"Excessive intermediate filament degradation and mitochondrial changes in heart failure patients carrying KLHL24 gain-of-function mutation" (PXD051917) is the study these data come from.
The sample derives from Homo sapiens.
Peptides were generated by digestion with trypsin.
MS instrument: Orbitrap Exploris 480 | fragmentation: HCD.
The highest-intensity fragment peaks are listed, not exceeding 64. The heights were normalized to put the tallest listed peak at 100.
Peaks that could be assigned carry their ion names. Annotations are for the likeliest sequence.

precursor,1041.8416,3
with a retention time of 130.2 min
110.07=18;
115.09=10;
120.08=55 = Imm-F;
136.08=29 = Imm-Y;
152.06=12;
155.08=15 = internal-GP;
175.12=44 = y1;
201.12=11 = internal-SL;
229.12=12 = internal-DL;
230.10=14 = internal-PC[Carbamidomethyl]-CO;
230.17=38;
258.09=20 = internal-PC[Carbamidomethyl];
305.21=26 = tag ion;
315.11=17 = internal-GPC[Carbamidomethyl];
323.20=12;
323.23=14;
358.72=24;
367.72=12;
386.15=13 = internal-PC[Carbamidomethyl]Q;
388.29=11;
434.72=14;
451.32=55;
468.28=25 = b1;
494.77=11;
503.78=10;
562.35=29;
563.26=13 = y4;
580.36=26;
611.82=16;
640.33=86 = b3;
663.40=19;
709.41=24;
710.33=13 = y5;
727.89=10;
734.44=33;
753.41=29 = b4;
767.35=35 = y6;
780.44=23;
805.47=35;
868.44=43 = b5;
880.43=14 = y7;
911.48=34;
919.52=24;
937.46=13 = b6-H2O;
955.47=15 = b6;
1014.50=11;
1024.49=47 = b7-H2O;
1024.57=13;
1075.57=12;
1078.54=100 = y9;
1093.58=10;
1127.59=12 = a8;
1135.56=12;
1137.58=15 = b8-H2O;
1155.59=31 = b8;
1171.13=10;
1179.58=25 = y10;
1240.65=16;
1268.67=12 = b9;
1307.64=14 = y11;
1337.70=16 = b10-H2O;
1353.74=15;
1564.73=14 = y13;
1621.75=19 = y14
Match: [TMTpro]-YGDLDSSLISFGPC[Carbamidomethyl]QTPTLGFC[Carbamidomethyl]VER
Reliability: very strong, 99%
PTMs: a TMTpro tag on the N-terminus, carbamidomethylation on C14 and carbamidomethylation on C22; Formula: C131[13C]7H212N32[15N]2O44S2; Intensity explained: 58%; Cleavages seen: 17 of 24; Source protein: DNA topoisomerase 3-beta-1 (TOP3B, O95985); Measured neutral mass: 3122.503 Da; Order not fixed by the main ion series: G2-D3, S7-L8, S10-F11, P13-C14, P17-T18, C22-E24